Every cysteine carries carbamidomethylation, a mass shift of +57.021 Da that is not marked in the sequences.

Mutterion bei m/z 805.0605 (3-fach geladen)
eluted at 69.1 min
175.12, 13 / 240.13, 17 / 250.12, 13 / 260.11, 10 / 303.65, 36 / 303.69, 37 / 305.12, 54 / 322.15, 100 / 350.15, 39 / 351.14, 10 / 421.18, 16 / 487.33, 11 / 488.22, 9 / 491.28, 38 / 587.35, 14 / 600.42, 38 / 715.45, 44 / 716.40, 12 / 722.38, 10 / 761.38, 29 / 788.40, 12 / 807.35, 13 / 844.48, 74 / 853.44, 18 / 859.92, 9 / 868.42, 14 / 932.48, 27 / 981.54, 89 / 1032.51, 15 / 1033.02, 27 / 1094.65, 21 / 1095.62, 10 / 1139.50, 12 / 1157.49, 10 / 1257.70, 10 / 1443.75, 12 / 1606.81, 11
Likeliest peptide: WYAEKEYADYLHEDLAIRK
Est. probability: 0.90
Theoretical neutral mass: 2412.1750 Da
Cleavages seen: 13 of 18
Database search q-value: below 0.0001
Observed mass: 2412.160 Da
Residues whose order the peaks leave open: W1-Y2, A8-D9, A16-K19
Ions assigned: a2 at 322.15 | b2 at 350.15 | b3 at 421.18 | y4 at 487.33 | y8^2 at 491.28 | y5 at 600.42 | y6 at 715.45 | y12^2 at 722.38 | y7 at 844.48 | y14-NH3^2 at 859.92 | y14^2 at 868.42 | y15^2 at 932.48 | y8 at 981.54 | y17^2 at 1032.51 | y17^2 isotope at 1033.02 | y9 at 1094.65 | y10 at 1257.70 | y12 at 1443.75 | y13 at 1606.81

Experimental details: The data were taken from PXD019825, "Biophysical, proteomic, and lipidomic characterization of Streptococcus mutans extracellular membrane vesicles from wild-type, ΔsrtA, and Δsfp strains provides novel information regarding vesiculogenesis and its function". Taxonomy: Streptococcus mutans serotype C. Digestion protease: trypsin. The experiment used Q Exactive HF as its mass spectrometer.